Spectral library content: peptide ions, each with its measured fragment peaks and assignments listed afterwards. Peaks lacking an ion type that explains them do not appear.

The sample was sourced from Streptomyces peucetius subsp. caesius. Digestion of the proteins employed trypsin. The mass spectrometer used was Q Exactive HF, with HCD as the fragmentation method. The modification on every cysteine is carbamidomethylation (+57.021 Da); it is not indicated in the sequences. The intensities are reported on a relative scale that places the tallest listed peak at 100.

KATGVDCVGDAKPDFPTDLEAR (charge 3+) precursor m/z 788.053
175.119/16 "y1"
182.130/3 "b2-H2O"
183.113/5 "b2-NH3"
185.092/5 "int PD-CO"
200.139/16 "b2"
213.087/19 "int PD"
246.157/27 "y2"
276.067/3 "int DC"
301.188/5 "b3"
343.161/3 "int VGDA"
360.155/13 "int PDF"
373.174/4 "int TGVD"
375.202/3 "y3"
401.210/6 "y7²⁺"
429.281/3 "a5"
432.155/4 "int GVDC"
457.279/6 "b5"
474.748/6 "y8²⁺"
488.284/26 "y4"
572.303/10 "b6"
580.783/14 "y10²⁺"
603.306/4 "y5"
644.832/3 "y11²⁺"
704.358/6 "y6"
707.831/3 "b14²⁺"
708.331/4 "b14²⁺ M+1"
732.340/5 "b7"
782.383/3 "p-NH3³⁺"
801.411/47 "y7"
831.405/7 "b8"
948.479/41 "y8"
953.434/4 "y17²⁺"
1003.446/19 "b10"
1046.499/4 "y9-NH3"
1056.477/5 "b11-H2O"
1063.515/10 "y9"
1074.495/22 "b11"
1082.011/5 "y20²⁺"
1117.522/5 "y21²⁺"
1143.535/3 "y10-NH3"
1160.557/100 "y10"
1202.590/8 "b12"
1359.703/4 "y12"
1531.763/4 "y14"
Confidence: 0.99

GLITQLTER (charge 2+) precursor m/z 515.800
74.061/1 "imm(T)"
84.045/3 "imm(E-H2O)"
86.097/100 "imm(L/I)"
101.071/2 "imm(Q)"
102.055/2 "imm(E)"
129.113/1 "imm(R)"
143.118/33 "a2"
158.093/3 "y1-NH3"
171.113/16 "b2"
175.119/20 "y1"
187.144/5 "int IT-CO"
197.129/2 "int IT-H2O"
212.103/2 "int TQ-H2O"
215.139/9 "int IT"
230.114/5 "int TQ"
284.197/4 "b3"
287.137/1 "y2-NH3"
304.161/4 "y2"
314.674/2 "y5-H2O²⁺"
325.186/3 "int ITQ-H2O"
343.198/3 "int ITQ"
365.689/1 "y6-NH3²⁺"
367.237/1 "b4-H2O"
374.205/1 "y6²⁺"
405.209/10 "y3"
421.740/2 "y7-H2O²⁺"
518.294/17 "y4"
628.339/3 "y5-H2O"
646.352/18 "y5"
729.385/2 "y6-H2O"
730.376/1 "y6-NH3"
747.400/44 "y6"
842.467/2 "y7-H2O"
860.486/9 "y7"
Confidence: 0.99

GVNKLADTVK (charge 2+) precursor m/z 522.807
84.081/24 "imm(K-NH3)"
87.056/10 "imm(N)"
129.102/100 "a2"
130.087/26 "y1-NH3"
147.113/43 "y1"
157.098/23 "b2"
243.146/14 "a3"
246.182/6 "y2"
288.120/3 "int ADT"
347.230/12 "y3"
436.248/6 "y8-NH3²⁺"
444.760/13 "y8²⁺"
462.256/7 "y4"
494.309/4 "b5-H2O"
512.324/5 "b5"
514.296/7 "p-NH3²⁺"
533.294/24 "y5"
628.363/5 "y6-H2O"
646.378/40 "y6"
774.466/14 "y7"
888.516/11 "y8"
Confidence: 0.99

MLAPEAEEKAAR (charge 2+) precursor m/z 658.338
104.053/10 "imm(M)"
141.102/7 "int AP-CO"
169.097/5 "int AP"
175.119/22 "y1"
199.108/16 "int PE-CO"
217.137/99 "a2"
227.103/20 "int PE"
245.132/63 "b2"
298.138/12 "int APE"
316.169/16 "b3"
317.195/9 "y3"
387.709/11 "y7²⁺"
443.223/7 "y8-H2O²⁺"
445.287/12 "y4"
500.757/100 "y9²⁺"
536.275/22 "y10²⁺"
574.328/12 "y5"
703.365/12 "y6"
774.404/36 "y7"
903.446/19 "y8"
1000.507/84 "y9"
1071.535/26 "y10"
Confidence: 0.99